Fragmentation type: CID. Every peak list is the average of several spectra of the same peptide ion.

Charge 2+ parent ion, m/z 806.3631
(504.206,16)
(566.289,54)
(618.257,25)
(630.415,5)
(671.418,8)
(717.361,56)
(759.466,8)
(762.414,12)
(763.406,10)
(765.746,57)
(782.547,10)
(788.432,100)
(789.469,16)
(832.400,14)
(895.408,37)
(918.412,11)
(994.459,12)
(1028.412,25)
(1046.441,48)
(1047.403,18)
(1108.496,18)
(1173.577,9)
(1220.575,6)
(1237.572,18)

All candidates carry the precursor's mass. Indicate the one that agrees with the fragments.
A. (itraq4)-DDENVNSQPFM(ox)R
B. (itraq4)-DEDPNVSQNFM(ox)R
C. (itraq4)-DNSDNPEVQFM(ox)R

A ((itraq4)-DDENVNSQPFM(ox)R).

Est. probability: 99%
What each peak is: 504.21 is b_3; 566.29 is y_4; 618.26 is b_4; 717.36 is y_6-CH4SO; 895.41 is y_7; 918.41 is b_7; 994.46 is y_8; 1028.41 is b_8-H2O; 1046.44 is b_8; 1108.50 is y_9; 1173.58 is y_10-CH4SO; 1220.58 is y_10-NH3; 1237.57 is y_10